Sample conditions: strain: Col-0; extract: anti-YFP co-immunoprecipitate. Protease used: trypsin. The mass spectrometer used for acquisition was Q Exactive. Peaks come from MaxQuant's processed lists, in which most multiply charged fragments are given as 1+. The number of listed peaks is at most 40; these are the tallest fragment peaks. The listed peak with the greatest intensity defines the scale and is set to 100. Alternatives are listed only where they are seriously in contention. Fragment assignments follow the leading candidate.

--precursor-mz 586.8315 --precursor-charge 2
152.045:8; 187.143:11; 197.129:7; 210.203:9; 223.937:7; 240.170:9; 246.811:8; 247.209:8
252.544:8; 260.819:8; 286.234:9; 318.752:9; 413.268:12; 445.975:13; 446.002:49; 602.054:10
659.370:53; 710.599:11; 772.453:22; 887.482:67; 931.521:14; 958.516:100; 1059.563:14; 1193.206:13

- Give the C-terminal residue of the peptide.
  R (arginine).

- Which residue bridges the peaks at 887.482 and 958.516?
  The separation is 71.034, consistent with alanine (A) at residue mass 71.037.

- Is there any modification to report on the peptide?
  No, none to report.

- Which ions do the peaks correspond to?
  - 958.52: y8
- 887.48: y7
- 659.37: y5
- 772.45: y6
- 1059.56: y9
- 187.14: a2
- 197.13: b2-H2O

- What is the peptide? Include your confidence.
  {"LTADILEELR": 0.99}

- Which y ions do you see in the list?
  y5, y6, y7, y8 and y9.

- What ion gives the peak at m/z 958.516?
  Ion y8 is the peak at m/z 958.516: the last 8 residues (ADILEELR), charge 1+.